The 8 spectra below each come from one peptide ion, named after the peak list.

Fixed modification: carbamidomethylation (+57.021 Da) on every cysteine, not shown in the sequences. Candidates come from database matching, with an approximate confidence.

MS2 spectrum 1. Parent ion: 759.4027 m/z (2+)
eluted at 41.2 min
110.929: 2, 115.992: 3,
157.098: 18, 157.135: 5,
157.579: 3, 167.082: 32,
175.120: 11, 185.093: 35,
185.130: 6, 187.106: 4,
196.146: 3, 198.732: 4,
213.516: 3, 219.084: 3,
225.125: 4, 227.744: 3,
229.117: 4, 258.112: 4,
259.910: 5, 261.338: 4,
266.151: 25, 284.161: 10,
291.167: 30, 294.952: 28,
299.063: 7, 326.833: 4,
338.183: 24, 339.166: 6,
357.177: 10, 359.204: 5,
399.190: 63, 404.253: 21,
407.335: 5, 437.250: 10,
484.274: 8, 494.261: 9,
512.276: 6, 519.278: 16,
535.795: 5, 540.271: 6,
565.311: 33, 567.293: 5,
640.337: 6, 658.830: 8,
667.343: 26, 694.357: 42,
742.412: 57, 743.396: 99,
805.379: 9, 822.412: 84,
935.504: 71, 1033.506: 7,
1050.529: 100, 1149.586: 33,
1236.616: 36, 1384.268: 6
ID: IAPSVDIQEQVYR [99%]
Calculated monoisotopic mass: 1516.7886 Da
Matched intensity: 67%
Backbone bonds with an ion: 11 of 12
Peaks accounted for:
110.929: 2 "?", 115.992: 3 "?",
157.098: 18 "PS-CO internal", 157.135: 5 "a2+",
157.579: 3 "?", 167.082: 32 "PS-H2O internal",
175.120: 11 "y1+", 185.093: 35 "PS internal",
185.130: 6 "b2+", 187.106: 4 "SV internal",
196.146: 3 "?", 198.732: 4 "?",
213.516: 3 "?", 219.084: 3 "?",
225.125: 4 "?", 227.744: 3 "?",
229.117: 4 "DI internal", 258.112: 4 "QE internal",
259.910: 5 "?", 261.338: 4 "?",
266.151: 25 "PSV-H2O internal", 284.161: 10 "PSV internal",
291.167: 30 "?", 294.952: 28 "?",
299.063: 7 "?", 326.833: 4 "?",
338.183: 24 "y2+", 339.166: 6 "?",
357.177: 10 "DIQ internal", 359.204: 5 "?",
399.190: 63 "PSVD internal", 404.253: 21 "?",
407.335: 5 "?", 437.250: 10 "y3+",
484.274: 8 "?", 494.261: 9 "?",
512.276: 6 "PSVDI internal", 519.278: 16 "?",
535.795: 5 "?", 540.271: 6 "?",
565.311: 33 "y4+", 567.293: 5 "?",
640.337: 6 "?", 658.830: 8 "y11-NH3++",
667.343: 26 "y11++", 694.357: 42 "y5+",
742.412: 57 "?", 743.396: 99 "?",
805.379: 9 "y6-NH3+", 822.412: 84 "y6+",
935.504: 71 "y7+", 1033.506: 7 "y8-NH3+",
1050.529: 100 "y8+", 1149.586: 33 "y9+",
1236.616: 36 "y10+", 1384.268: 6 "?"

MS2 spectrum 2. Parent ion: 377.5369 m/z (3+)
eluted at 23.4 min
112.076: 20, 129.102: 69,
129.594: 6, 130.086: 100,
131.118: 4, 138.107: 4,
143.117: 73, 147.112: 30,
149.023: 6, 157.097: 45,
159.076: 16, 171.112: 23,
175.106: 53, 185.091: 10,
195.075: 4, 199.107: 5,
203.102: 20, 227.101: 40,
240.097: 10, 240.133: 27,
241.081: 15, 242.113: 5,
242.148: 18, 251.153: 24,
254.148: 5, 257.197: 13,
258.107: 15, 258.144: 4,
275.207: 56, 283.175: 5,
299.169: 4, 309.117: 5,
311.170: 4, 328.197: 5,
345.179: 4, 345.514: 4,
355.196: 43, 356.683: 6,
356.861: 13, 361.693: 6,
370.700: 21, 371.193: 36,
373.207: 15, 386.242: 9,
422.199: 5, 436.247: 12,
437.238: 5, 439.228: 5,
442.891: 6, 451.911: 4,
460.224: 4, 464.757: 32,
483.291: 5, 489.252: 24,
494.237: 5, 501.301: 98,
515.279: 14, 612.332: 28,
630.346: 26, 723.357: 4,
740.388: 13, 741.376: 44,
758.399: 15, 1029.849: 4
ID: TTGLQEPEKK [99%]
Calculated monoisotopic mass: 1129.5979 Da
Matched intensity: 83%
Backbone bonds with an ion: 8 of 9
Peaks accounted for:
112.076: 20 "?", 129.102: 69 "y1-H2O+",
129.594: 6 "y2-NH3++", 130.086: 100 "y1-NH3+",
131.118: 4 "?", 138.107: 4 "y2++",
143.117: 73 "GL-CO internal", 147.112: 30 "y1+",
149.023: 6 "?", 157.097: 45 "?",
159.076: 16 "TG internal", 171.112: 23 "GL internal",
175.106: 53 "a2+", 185.091: 10 "b2-H2O+",
195.075: 4 "?", 199.107: 5 "EP-CO internal",
203.102: 20 "b2+", 227.101: 40 "EP internal",
240.097: 10 "QE-H2O internal", 240.133: 27 "EK-H2O internal",
241.081: 15 "?", 242.113: 5 "b3-H2O+",
242.148: 18 "y4-H2O++", 251.153: 24 "y4++",
254.148: 5 "?", 257.197: 13 "y2-H2O+",
258.107: 15 "QE internal", 258.144: 4 "EK internal",
275.207: 56 "y2+", 283.175: 5 "?",
299.169: 4 "GLQ internal", 309.117: 5 "?",
311.170: 4 "?", 328.197: 5 "?",
345.179: 4 "?", 345.514: 4 "?",
355.196: 43 "b4-H2O+", 356.683: 6 "?",
356.861: 13 "?", 361.693: 6 "?",
370.700: 21 "y6-H2O++", 371.193: 36 "y6-NH3++",
373.207: 15 "b4+", 386.242: 9 "y3-H2O+",
422.199: 5 "?", 436.247: 12 "y7++",
437.238: 5 "?", 439.228: 5 "?",
442.891: 6 "?", 451.911: 4 "?",
460.224: 4 "?", 464.757: 32 "y8++",
483.291: 5 "y4-H2O+", 489.252: 24 "?",
494.237: 5 "?", 501.301: 98 "y4+",
515.279: 14 "y9++", 612.332: 28 "y5-H2O+",
630.346: 26 "y5+", 723.357: 4 "?",
740.388: 13 "y6-H2O+", 741.376: 44 "y6-NH3+",
758.399: 15 "y6+", 1029.849: 4 "?"

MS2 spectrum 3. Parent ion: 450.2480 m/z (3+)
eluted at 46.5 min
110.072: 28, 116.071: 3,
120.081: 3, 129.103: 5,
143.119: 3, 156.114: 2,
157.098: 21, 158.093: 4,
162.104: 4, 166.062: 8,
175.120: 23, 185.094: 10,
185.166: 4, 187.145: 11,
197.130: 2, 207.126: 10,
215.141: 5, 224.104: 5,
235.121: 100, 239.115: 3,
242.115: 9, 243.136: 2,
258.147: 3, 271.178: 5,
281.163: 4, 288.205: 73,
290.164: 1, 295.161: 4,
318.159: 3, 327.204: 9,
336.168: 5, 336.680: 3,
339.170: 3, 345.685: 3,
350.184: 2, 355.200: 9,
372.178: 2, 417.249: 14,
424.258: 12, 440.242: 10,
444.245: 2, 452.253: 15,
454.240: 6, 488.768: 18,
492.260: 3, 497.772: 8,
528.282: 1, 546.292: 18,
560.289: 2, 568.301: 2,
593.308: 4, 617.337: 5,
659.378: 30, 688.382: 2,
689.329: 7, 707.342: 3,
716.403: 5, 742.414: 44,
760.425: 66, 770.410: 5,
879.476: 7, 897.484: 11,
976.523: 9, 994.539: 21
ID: PSGLPHTLEELR [99%]
Calculated monoisotopic mass: 1347.7147 Da
Matched intensity: 89%
Backbone bonds with an ion: 10 of 11
Peaks accounted for:
110.072: 28 "H immonium", 116.071: 3 "?",
120.081: 3 "?", 129.103: 5 "?",
143.119: 3 "?", 156.114: 2 "?",
157.098: 21 "a2+", 158.093: 4 "y1-NH3+",
162.104: 4 "?", 166.062: 8 "?",
175.120: 23 "y1+", 185.094: 10 "b2+",
185.166: 4 "?", 187.145: 11 "TL-CO internal",
197.130: 2 "TL-H2O internal", 207.126: 10 "PH-CO internal",
215.141: 5 "TL internal", 224.104: 5 "b3-H2O+",
235.121: 100 "PH internal", 239.115: 3 "HT internal",
242.115: 9 "b3+", 243.136: 2 "LE internal",
258.147: 3 "SGL internal", 271.178: 5 "y2-NH3+",
281.163: 4 "?", 288.205: 73 "y2+",
290.164: 1 "?", 295.161: 4 "b6++",
318.159: 3 "PHT-H2O internal", 327.204: 9 "a4+",
336.168: 5 "PHT internal", 336.680: 3 "b7-H2O++",
339.170: 3 "?", 345.685: 3 "b7++",
350.184: 2 "?", 355.200: 9 "b4+",
372.178: 2 "LEE internal", 417.249: 14 "y3+",
424.258: 12 "a5+", 440.242: 10 "y7-H2O++",
444.245: 2 "prec-H2O+++", 452.253: 15 "b5+",
454.240: 6 "?", 488.768: 18 "y8-H2O++",
492.260: 3 "?", 497.772: 8 "y8++",
528.282: 1 "y4-H2O+", 546.292: 18 "y4+",
560.289: 2 "?", 568.301: 2 "?",
593.308: 4 "?", 617.337: 5 "y11-H2O++",
659.378: 30 "y5+", 688.382: 2 "?",
689.329: 7 "?", 707.342: 3 "PHTLEE internal",
716.403: 5 "?", 742.414: 44 "y6-H2O+",
760.425: 66 "y6+", 770.410: 5 "?",
879.476: 7 "y7-H2O+", 897.484: 11 "y7+",
976.523: 9 "y8-H2O+", 994.539: 21 "y8+"

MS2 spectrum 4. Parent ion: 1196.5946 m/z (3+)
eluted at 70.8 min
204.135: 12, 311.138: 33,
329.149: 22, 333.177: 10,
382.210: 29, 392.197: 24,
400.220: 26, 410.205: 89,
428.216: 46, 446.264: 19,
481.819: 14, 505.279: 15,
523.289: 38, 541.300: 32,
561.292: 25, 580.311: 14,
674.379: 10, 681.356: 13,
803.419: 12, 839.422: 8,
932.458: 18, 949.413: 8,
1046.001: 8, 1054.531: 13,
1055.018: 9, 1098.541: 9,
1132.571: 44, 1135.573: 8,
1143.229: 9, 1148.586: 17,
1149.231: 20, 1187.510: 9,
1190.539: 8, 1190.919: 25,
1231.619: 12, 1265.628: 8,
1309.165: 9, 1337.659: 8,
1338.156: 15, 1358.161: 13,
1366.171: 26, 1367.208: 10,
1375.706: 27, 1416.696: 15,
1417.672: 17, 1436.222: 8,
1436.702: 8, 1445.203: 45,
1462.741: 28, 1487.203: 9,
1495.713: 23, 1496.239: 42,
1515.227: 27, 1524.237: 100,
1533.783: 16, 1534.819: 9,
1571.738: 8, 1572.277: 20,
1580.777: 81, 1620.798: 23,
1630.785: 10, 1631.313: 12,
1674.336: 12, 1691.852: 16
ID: SGPSVLGTGTGGSGGFHLAQQASASGSVSIEEIDLEGK [99%]
Calculated monoisotopic mass: 3586.7387 Da
Matched intensity: 77%
Backbone bonds with an ion: 23 of 37
Peaks accounted for:
204.135: 12 "y2+", 311.138: 33 "b4-H2O+",
329.149: 22 "b4+", 333.177: 10 "y3+",
382.210: 29 "?", 392.197: 24 "?",
400.220: 26 "a5+", 410.205: 89 "b5-H2O+",
428.216: 46 "b5+", 446.264: 19 "y4+",
481.819: 14 "?", 505.279: 15 "?",
523.289: 38 "b6-H2O+", 541.300: 32 "b6+",
561.292: 25 "y5+", 580.311: 14 "b7-H2O+",
674.379: 10 "y6+", 681.356: 13 "b8-H2O+",
803.419: 12 "y7+", 839.422: 8 "b10-H2O+",
932.458: 18 "y8+", 949.413: 8 "?",
1046.001: 8 "?", 1054.531: 13 "b24-H2O++",
1055.018: 9 "b24-NH3++", 1098.541: 9 "b25-NH3++",
1132.571: 44 "y10+", 1135.573: 8 "?",
1143.229: 9 "?", 1148.586: 17 "?",
1149.231: 20 "?", 1187.510: 9 "?",
1190.539: 8 "?", 1190.919: 25 "prec-NH3+++",
1231.619: 12 "?", 1265.628: 8 "y25++",
1309.165: 9 "y26++", 1337.659: 8 "y27++",
1338.156: 15 "y27++ 13C", 1358.161: 13 "?",
1366.171: 26 "y28++", 1367.208: 10 "?",
1375.706: 27 "y13+", 1416.696: 15 "y29++",
1417.672: 17 "?", 1436.222: 8 "y30-H2O++",
1436.702: 8 "y30-NH3++", 1445.203: 45 "y30++",
1462.741: 28 "y14+", 1487.203: 9 "y31-NH3++",
1495.713: 23 "y31++", 1496.239: 42 "?",
1515.227: 27 "y32-H2O++", 1524.237: 100 "y32++",
1533.783: 16 "y15+", 1534.819: 9 "?",
1571.738: 8 "b34++", 1572.277: 20 "y33-NH3++",
1580.777: 81 "y33++", 1620.798: 23 "y16+",
1630.785: 10 "?", 1631.313: 12 "?",
1674.336: 12 "?", 1691.852: 16 "y17+"

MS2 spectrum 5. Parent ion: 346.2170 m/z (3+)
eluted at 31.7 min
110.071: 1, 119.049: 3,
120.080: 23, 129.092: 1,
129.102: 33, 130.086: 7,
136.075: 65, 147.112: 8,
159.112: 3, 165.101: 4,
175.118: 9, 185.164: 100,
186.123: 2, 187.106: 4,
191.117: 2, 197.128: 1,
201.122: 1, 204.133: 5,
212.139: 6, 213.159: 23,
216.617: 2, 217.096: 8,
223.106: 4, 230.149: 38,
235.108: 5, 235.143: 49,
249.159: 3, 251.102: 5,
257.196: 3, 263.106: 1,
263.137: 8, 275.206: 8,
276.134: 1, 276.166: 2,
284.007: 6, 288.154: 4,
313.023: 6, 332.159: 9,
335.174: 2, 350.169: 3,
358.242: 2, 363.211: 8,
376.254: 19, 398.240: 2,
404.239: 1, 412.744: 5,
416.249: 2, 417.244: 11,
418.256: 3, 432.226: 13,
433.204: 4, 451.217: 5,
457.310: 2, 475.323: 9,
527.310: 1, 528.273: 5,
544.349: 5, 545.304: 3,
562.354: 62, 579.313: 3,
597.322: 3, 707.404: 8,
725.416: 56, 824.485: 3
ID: VLVYSVTKK [99%]
Calculated monoisotopic mass: 1035.6328 Da
Matched intensity: 80%
Backbone bonds with an ion: 7 of 8
Peaks accounted for:
110.071: 1 "?", 119.049: 3 "?",
120.080: 23 "?", 129.092: 1 "?",
129.102: 33 "y1-H2O+", 130.086: 7 "y1-NH3+",
136.075: 65 "Y immonium", 147.112: 8 "y1+",
159.112: 3 "SV-CO internal", 165.101: 4 "?",
175.118: 9 "?", 185.164: 100 "a2+",
186.123: 2 "?", 187.106: 4 "SV internal",
191.117: 2 "?", 197.128: 1 "?",
201.122: 1 "VT internal", 204.133: 5 "?",
212.139: 6 "TK-H2O internal", 213.159: 23 "b2+",
216.617: 2 "?", 217.096: 8 "?",
223.106: 4 "YS-CO internal", 230.149: 38 "TK internal",
235.108: 5 "?", 235.143: 49 "VY-CO internal",
249.159: 3 "?", 251.102: 5 "YS internal",
257.196: 3 "y2-H2O+", 263.106: 1 "?",
263.137: 8 "VY internal", 275.206: 8 "y2+",
276.134: 1 "?", 276.166: 2 "?",
284.007: 6 "?", 288.154: 4 "SVT internal",
313.023: 6 "?", 332.159: 9 "VYS-H2O internal",
335.174: 2 "?", 350.169: 3 "VYS internal",
358.242: 2 "y3-H2O+", 363.211: 8 "y6++",
376.254: 19 "y3+", 398.240: 2 "?",
404.239: 1 "?", 412.744: 5 "y7++",
416.249: 2 "SVTK internal", 417.244: 11 "?",
418.256: 3 "?", 432.226: 13 "?",
433.204: 4 "?", 451.217: 5 "YSVT internal",
457.310: 2 "y4-H2O+", 475.323: 9 "y4+",
527.310: 1 "?", 528.273: 5 "?",
544.349: 5 "?", 545.304: 3 "?",
562.354: 62 "y5+", 579.313: 3 "?",
597.322: 3 "?", 707.404: 8 "y6-H2O+",
725.416: 56 "y6+", 824.485: 3 "y7+"

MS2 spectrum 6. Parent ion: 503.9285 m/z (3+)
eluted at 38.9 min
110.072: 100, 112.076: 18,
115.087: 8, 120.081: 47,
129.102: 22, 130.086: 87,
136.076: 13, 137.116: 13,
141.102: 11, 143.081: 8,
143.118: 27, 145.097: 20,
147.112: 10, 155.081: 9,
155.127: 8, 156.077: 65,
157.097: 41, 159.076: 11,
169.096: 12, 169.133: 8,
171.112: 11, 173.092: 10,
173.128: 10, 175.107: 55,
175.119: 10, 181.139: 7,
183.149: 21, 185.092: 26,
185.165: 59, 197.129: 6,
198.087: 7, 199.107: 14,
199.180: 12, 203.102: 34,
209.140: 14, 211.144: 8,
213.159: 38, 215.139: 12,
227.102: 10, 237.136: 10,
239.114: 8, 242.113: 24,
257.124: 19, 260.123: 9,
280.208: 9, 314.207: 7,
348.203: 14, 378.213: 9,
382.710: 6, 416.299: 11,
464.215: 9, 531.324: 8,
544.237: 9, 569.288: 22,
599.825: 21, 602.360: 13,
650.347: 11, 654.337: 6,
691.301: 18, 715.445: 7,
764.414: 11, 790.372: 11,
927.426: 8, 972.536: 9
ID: TTGIPIHVFGTETH [99%]
Calculated monoisotopic mass: 1508.7623 Da
Matched intensity: 41%
Backbone bonds with an ion: 9 of 13
Peaks accounted for:
110.072: 100 "H immonium", 112.076: 18 "?",
115.087: 8 "?", 120.081: 47 "F immonium",
129.102: 22 "?", 130.086: 87 "?",
136.076: 13 "?", 137.116: 13 "?",
141.102: 11 "?", 143.081: 8 "?",
143.118: 27 "?", 145.097: 20 "?",
147.112: 10 "?", 155.081: 9 "?",
155.127: 8 "?", 156.077: 65 "y1+",
157.097: 41 "?", 159.076: 11 "?",
169.096: 12 "?", 169.133: 8 "?",
171.112: 11 "?", 173.092: 10 "?",
173.128: 10 "?", 175.107: 55 "a2+",
175.119: 10 "?", 181.139: 7 "?",
183.149: 21 "?", 185.092: 26 "b2-H2O+",
185.165: 59 "?", 197.129: 6 "?",
198.087: 7 "?", 199.107: 14 "?",
199.180: 12 "?", 203.102: 34 "b2+",
209.140: 14 "?", 211.144: 8 "?",
213.159: 38 "?", 215.139: 12 "?",
227.102: 10 "?", 237.136: 10 "?",
239.114: 8 "y2-H2O+", 242.113: 24 "b3-H2O+",
257.124: 19 "y2+", 260.123: 9 "b3+",
280.208: 9 "?", 314.207: 7 "?",
348.203: 14 "PIH internal", 378.213: 9 "?",
382.710: 6 "?", 416.299: 11 "?",
464.215: 9 "y8++", 531.324: 8 "?",
544.237: 9 "y5+", 569.288: 22 "y10++",
599.825: 21 "?", 602.360: 13 "?",
650.347: 11 "?", 654.337: 6 "y12++",
691.301: 18 "y6+", 715.445: 7 "?",
764.414: 11 "?", 790.372: 11 "y7+",
927.426: 8 "y8+", 972.536: 9 "?"

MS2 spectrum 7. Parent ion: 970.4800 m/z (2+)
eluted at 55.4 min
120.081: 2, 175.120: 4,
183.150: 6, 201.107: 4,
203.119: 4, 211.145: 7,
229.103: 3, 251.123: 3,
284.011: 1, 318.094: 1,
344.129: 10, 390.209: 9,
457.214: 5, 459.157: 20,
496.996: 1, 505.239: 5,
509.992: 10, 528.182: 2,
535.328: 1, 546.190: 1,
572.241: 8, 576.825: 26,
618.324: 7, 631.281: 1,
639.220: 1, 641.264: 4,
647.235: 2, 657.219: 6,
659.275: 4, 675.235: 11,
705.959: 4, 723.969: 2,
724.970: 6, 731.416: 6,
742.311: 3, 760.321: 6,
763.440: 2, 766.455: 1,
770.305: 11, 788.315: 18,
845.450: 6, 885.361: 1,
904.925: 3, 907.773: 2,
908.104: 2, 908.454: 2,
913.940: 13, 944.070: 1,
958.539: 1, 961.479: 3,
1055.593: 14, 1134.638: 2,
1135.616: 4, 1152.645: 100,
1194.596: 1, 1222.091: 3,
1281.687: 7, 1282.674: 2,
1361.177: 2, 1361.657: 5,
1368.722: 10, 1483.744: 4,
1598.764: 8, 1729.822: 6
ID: LPMDDSEPPLNLLDNTR [99%]
Calculated monoisotopic mass: 1938.9357 Da
Matched intensity: 84%
Backbone bonds with an ion: 15 of 16
Peaks accounted for:
120.081: 2 "?", 175.120: 4 "y1+",
183.150: 6 "a2+", 201.107: 4 "PM-CO internal",
203.119: 4 "?", 211.145: 7 "b2+",
229.103: 3 "PM internal", 251.123: 3 "?",
284.011: 1 "?", 318.094: 1 "DDS internal",
344.129: 10 "PMD internal", 390.209: 9 "y3+",
457.214: 5 "b4+", 459.157: 20 "PMDD internal",
496.996: 1 "?", 505.239: 5 "y4+",
509.992: 10 "?", 528.182: 2 "?",
535.328: 1 "PPLNL internal", 546.190: 1 "PMDDS internal",
572.241: 8 "b5+", 576.825: 26 "y10++",
618.324: 7 "y5+", 631.281: 1 "a6+",
639.220: 1 "?", 641.264: 4 "b6-H2O+",
647.235: 2 "?", 657.219: 6 "?",
659.275: 4 "b6+", 675.235: 11 "PMDDSE internal",
705.959: 4 "?", 723.969: 2 "?",
724.970: 6 "?", 731.416: 6 "y6+",
742.311: 3 "?", 760.321: 6 "a7+",
763.440: 2 "?", 766.455: 1 "?",
770.305: 11 "b7-H2O+", 788.315: 18 "b7+",
845.450: 6 "y7+", 885.361: 1 "b8+",
904.925: 3 "y16-H2O++", 907.773: 2 "?",
908.104: 2 "?", 908.454: 2 "?",
913.940: 13 "y16++", 944.070: 1 "?",
958.539: 1 "y8+", 961.479: 3 "prec-H2O++",
1055.593: 14 "y9+", 1134.638: 2 "y10-H2O+",
1135.616: 4 "y10-NH3+", 1152.645: 100 "y10+",
1194.596: 1 "?", 1222.091: 3 "?",
1281.687: 7 "y11+", 1282.674: 2 "?",
1361.177: 2 "?", 1361.657: 5 "?",
1368.722: 10 "y12+", 1483.744: 4 "y13+",
1598.764: 8 "y14+", 1729.822: 6 "y15+"

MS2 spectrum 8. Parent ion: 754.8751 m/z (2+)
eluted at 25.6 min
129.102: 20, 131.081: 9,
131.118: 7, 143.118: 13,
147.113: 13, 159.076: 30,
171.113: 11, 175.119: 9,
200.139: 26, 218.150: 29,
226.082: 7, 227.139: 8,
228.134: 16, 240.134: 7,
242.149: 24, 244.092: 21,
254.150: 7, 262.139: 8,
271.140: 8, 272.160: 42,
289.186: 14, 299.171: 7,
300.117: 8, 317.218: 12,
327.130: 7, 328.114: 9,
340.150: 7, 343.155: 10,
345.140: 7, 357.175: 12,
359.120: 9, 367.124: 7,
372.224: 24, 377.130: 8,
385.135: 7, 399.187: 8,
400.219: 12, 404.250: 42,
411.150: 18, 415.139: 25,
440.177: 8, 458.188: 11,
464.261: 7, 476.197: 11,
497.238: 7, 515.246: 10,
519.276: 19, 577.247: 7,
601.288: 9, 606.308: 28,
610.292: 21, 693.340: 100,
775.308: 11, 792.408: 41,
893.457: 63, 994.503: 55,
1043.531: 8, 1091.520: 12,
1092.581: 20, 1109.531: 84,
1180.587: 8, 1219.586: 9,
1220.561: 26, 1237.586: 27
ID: TGLQDTTVSSDSVAK [99%]
Calculated monoisotopic mass: 1507.7366 Da
Matched intensity: 75%
Backbone bonds with an ion: 13 of 14
Peaks accounted for:
129.102: 20 "y1-H2O+", 131.081: 9 "a2+",
131.118: 7 "?", 143.118: 13 "GL-CO internal",
147.113: 13 "y1+", 159.076: 30 "b2+",
171.113: 11 "GL internal", 175.119: 9 "?",
200.139: 26 "y2-H2O+", 218.150: 29 "y2+",
226.082: 7 "?", 227.139: 8 "?",
228.134: 16 "?", 240.134: 7 "?",
242.149: 24 "LQ internal", 244.092: 21 "QD internal",
254.150: 7 "b3-H2O+", 262.139: 8 "?",
271.140: 8 "?", 272.160: 42 "b3+",
289.186: 14 "?", 299.171: 7 "GLQ internal",
300.117: 8 "?", 317.218: 12 "y3+",
327.130: 7 "QDT-H2O internal", 328.114: 9 "?",
340.150: 7 "?", 343.155: 10 "?",
345.140: 7 "QDT internal", 357.175: 12 "LQD internal",
359.120: 9 "?", 367.124: 7 "?",
372.224: 24 "a4+", 377.130: 8 "SSDS internal",
385.135: 7 "?", 399.187: 8 "?",
400.219: 12 "b4+", 404.250: 42 "y4+",
411.150: 18 "?", 415.139: 25 "?",
440.177: 8 "?", 458.188: 11 "?",
464.261: 7 "?", 476.197: 11 "?",
497.238: 7 "b5-H2O+", 515.246: 10 "b5+",
519.276: 19 "y5+", 577.247: 7 "?",
601.288: 9 "?", 606.308: 28 "y6+",
610.292: 21 "y12-H2O++", 693.340: 100 "y7+",
775.308: 11 "?", 792.408: 41 "y8+",
893.457: 63 "y9+", 994.503: 55 "y10+",
1043.531: 8 "?", 1091.520: 12 "y11-H2O+",
1092.581: 20 "?", 1109.531: 84 "y11+",
1180.587: 8 "?", 1219.586: 9 "y12-H2O+",
1220.561: 26 "y12-NH3+", 1237.586: 27 "y12+"

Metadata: Species sampled: Homo sapiens. Fragmentation by HCD.